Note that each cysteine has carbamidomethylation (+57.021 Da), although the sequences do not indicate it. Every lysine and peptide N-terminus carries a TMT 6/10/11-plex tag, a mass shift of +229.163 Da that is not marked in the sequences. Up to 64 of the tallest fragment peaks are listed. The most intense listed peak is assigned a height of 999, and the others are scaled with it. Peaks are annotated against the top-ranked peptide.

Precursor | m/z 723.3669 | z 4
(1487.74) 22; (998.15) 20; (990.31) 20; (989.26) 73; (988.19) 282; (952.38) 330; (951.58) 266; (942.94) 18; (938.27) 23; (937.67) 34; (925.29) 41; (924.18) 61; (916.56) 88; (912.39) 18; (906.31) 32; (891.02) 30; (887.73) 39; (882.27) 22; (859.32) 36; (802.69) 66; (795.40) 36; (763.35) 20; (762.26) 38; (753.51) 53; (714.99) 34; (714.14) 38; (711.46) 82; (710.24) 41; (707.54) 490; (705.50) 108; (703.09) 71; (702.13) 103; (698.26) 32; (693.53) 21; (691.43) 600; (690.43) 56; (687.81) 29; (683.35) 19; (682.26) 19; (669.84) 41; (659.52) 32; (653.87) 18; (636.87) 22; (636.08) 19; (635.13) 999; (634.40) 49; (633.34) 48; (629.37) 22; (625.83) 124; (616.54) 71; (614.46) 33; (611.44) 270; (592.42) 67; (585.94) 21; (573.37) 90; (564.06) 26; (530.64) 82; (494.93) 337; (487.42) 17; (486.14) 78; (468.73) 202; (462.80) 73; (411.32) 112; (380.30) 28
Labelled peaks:
y4+: 486.14
y5+: 633.34
y6+: 762.26
y8+: 988.19
y8++: 494.93
y9++: 530.64
y15+: 1487.74
y19+++: 711.46
b3++: 380.30
b9++: 795.40
b11+++: 573.37
b13++: 916.56
b13+++: 611.44
b14++: 952.38
b14+++: 635.13
y19-H2O+++: 705.50
y6+ isotope: 763.35
y8+ isotope: 989.26
Putative peptide: GKDKDGDGEGAGGAPEEM(+15.99)PVDR (near certain)
Chemical formula: C111[13C]12H199N30[15N]3O44S; Theoretical neutral mass: 2889.4383 Da; Precursor mass error: +0.1 ppm; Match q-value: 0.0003; From protein: Retinoic acid receptor RXR-beta (RXRB, P28702)

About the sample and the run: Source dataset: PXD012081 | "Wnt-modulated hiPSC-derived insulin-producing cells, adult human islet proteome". Source organism: Homo sapiens. enzyme=trypsin. The spectra come from Orbitrap Fusion, and fragmentation was by CID. Fragments were measured at unit resolution, so match them within 0.5 m/z.